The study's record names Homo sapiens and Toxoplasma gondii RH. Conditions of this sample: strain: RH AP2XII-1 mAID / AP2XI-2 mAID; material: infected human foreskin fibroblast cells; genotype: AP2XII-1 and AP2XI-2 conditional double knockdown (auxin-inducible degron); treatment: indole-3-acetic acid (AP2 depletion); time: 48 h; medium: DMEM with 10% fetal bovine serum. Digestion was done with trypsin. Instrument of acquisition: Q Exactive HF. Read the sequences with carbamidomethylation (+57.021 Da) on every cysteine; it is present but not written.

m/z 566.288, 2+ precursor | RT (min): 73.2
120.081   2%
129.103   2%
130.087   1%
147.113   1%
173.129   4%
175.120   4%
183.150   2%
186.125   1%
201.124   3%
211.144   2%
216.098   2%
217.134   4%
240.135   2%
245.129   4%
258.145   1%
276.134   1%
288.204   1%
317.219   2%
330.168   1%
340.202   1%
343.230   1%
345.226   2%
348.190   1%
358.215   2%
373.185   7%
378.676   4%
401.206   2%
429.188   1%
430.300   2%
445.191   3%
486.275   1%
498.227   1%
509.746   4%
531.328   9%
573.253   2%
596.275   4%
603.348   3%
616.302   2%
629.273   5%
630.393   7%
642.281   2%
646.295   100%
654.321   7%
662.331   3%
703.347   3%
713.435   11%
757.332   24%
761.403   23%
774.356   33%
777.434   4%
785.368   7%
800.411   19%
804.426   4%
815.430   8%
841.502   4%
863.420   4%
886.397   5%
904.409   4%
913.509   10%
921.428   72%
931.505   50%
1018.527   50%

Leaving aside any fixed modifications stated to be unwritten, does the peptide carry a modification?
No modification to report.

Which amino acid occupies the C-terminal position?
Arginine (R).

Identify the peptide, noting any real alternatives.
1. LPFQPMQDR (confident, 99%)

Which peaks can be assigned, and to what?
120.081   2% imm(F)
129.103   2% ?
130.087   1% ?
147.113   1% ?
173.129   4% ?
175.120   4% y1
183.150   2% a2
186.125   1% ?
201.124   3% ?
211.144   2% b2
216.098   2% ?
217.134   4% PF-CO internal
240.135   2% ?
245.129   4% PF internal
258.145   1% ?
276.134   1% FQ internal
288.204   1% ?
317.219   2% ?
330.168   1% ?
340.202   1% b3-H2O
343.230   1% ?
345.226   2% ?
348.190   1% ?
358.215   2% b3
373.185   7% PFQ internal
378.676   4% y6-H2O²⁺
401.206   2% ?
429.188   1% ?
430.300   2% ?
445.191   3% ?
486.275   1% b4
498.227   1% ?
509.746   4% y8²⁺
531.328   9% ?
573.253   2% ?
596.275   4% ?
603.348   3% ?
616.302   2% ?
629.273   5% y5-NH3
630.393   7% ?
642.281   2% ?
646.295   100% y5
654.321   7% ?
662.331   3% ?
703.347   3% ?
713.435   11% ?
757.332   24% y6-NH3
761.403   23% ?
774.356   33% y6
777.434   4% ?
785.368   7% ?
800.411   19% ?
804.426   4% ?
815.430   8% ?
841.502   4% ?
863.420   4% ?
886.397   5% ?
904.409   4% y7-NH3
913.509   10% ?
921.428   72% y7
931.505   50% ?
1018.527   50% ?

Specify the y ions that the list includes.
y1, y5, y6, y7 and y8.

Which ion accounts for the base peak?
Assignment for m/z 646.295: y5, i.e. the last 5 residues (PMQDR), charge 1+.